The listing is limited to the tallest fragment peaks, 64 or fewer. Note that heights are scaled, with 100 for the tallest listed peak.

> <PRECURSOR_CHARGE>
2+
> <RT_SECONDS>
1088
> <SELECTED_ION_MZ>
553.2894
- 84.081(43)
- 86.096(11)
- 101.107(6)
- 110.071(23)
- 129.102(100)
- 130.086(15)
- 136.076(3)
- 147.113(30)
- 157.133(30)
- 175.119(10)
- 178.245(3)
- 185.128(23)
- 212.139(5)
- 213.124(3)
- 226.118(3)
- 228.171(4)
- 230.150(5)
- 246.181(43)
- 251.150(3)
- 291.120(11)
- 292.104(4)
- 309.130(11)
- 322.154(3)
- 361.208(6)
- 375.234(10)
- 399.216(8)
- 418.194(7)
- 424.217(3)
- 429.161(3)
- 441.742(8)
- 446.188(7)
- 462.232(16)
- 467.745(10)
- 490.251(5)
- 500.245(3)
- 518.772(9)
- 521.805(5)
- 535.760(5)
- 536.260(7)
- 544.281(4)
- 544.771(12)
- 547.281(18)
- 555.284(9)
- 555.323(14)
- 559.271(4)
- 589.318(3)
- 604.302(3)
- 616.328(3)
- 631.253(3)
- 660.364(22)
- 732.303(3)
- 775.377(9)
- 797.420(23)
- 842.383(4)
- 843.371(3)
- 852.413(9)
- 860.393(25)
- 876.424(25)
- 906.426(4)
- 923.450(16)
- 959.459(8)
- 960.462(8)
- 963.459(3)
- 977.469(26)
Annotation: nothing assigned
Suggested sequence: no peptide assigned
Measured neutral mass: 1104.564 Da

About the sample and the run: Biological source: Prevotella intermedia ATCC 25611 = DSM 20706. Recorded for this sample: strain: ATCC 25611. Proteins were cut into peptides with trypsin. The mass spectrometer used for acquisition was Orbitrap Fusion Lumos.